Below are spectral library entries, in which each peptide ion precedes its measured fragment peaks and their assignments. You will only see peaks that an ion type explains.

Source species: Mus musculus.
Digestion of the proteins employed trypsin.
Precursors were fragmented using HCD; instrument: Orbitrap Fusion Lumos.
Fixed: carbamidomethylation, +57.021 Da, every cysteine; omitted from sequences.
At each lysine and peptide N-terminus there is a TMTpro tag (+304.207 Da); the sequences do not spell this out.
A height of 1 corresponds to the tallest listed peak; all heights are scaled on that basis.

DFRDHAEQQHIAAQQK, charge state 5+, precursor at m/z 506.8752
101.071, 0.205 <imm Q>
110.071, 0.920 <imm H>
281.679, 0.069 <y2-NH3²⁺>
305.215, 0.264 <cleaved tag>
420.241, 0.546 <b1>
451.320, 0.783 <y1>
488.253, 0.068 <b5²⁺>
523.589, 0.128 <b10³⁺>
523.923, 0.166 <b10³⁺ iso1>
562.353, 0.274 <y2-NH3>
579.380, 0.105 <y2>
588.291, 0.114 <b7²⁺>
588.795, 0.136 <b7²⁺ iso1>
652.321, 0.240 <b8²⁺>
652.823, 0.292 <b8²⁺ iso1>
716.350, 0.718 <b9²⁺>
716.853, 1.000 <b9²⁺ iso1>
784.882, 0.145 <b10²⁺>
785.380, 0.224 <b10²⁺ iso1>
Probability: 99%

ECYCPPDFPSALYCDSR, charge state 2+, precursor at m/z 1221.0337
262.151, 0.823 <y2>
377.180, 0.146 <y3>
434.259, 0.639 <b1>
566.292, 0.213 <a2>
594.288, 0.267 <b2>
729.357, 0.213 <a3>
757.351, 0.418 <b3>
889.385, 0.508 <a4>
917.380, 0.465 <b4>
1068.476, 0.496 <y9>
1215.548, 1.000 <y10>
1524.680, 0.424 <y13>
Probability: 99%

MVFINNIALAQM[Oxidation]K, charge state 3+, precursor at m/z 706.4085
120.081, 0.145 <imm F>
157.134, 0.061 <IA-CO internal>
185.129, 0.073 <IA internal>
200.103, 0.044 <AQ internal>
200.139, 0.045 <IN-CO internal>
228.134, 0.120 <IN internal>
229.093, 0.157 <NN internal>
305.215, 0.166 <cleaved tag>
342.178, 0.083 <INN internal>
363.711, 0.045 <y3²⁺>
436.255, 0.147 <b1>
451.320, 0.632 <y1>
455.263, 0.128 <INNI internal>
507.333, 0.051 <a2>
534.358, 0.280 <y2-CH4SO>
535.324, 0.391 <b2>
598.356, 0.284 <y2>
662.417, 0.172 <y3-CH4SO>
682.393, 1.000 <b3>
709.390, 0.079 <y3-NH3>
726.414, 0.178 <y3>
733.454, 0.271 <y4-CH4SO>
795.477, 0.579 <b4>
797.452, 0.182 <y4>
846.537, 0.115 <y5-CH4SO>
909.520, 0.346 <b5>
917.575, 0.130 <y6-CH4SO>
981.575, 0.090 <y6>
995.569, 0.055 <a6>
1006.535, 0.067 <b6-NH3>
1023.562, 0.539 <b6>
1136.647, 0.081 <b7>
1207.685, 0.077 <b8>
Probability: 99%

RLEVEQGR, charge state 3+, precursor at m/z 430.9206
102.055, 0.326 <imm E>
112.087, 0.250 <imm R-NH3>
158.093, 0.432 <y1-NH3>
175.119, 0.600 <y1>
215.114, 0.181 <y2-NH3>
231.162, 0.217 <b1²⁺>
232.141, 0.218 <y2>
305.215, 0.237 <cleaved tag>
343.173, 0.192 <y3-NH3>
352.225, 0.301 <b3²⁺>
360.199, 0.795 <y3>
466.281, 0.344 <b5²⁺>
471.232, 0.148 <y4-H2O>
489.242, 0.685 <y4>
530.313, 0.140 <b6²⁺>
557.374, 0.380 <b2-NH3>
588.311, 0.816 <y5>
686.417, 0.402 <b3-NH3>
699.344, 0.239 <y6-H2O>
717.354, 0.545 <y6>
830.439, 1.000 <y7>
Probability: 99%

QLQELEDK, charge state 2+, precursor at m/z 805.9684
258.108, 0.066 <QE internal>
305.215, 0.411 <cleaved tag>
371.192, 0.068 <LQE internal>
405.279, 0.197 <a1>
433.273, 1.000 <b1>
451.320, 0.850 <y1>
518.364, 0.140 <a2>
546.358, 0.440 <b2>
566.347, 0.366 <y2>
646.426, 0.114 <a3>
674.415, 0.506 <b3>
695.391, 0.238 <y3>
775.464, 0.105 <a4>
796.964, 0.098 <precursor-H2O²⁺>
797.461, 0.148 <precursor-NH3²⁺>
803.458, 0.643 <b4>
808.477, 0.245 <y4>
916.546, 0.378 <b5>
919.508, 0.072 <y5-H2O>
937.520, 0.242 <y5>
1045.586, 0.308 <b6>
1047.562, 0.068 <y6-H2O>
1048.549, 0.151 <y6-NH3>
1065.577, 0.156 <y6>
1160.613, 0.467 <b7>
1178.658, 0.286 <y7>
Probability: 99%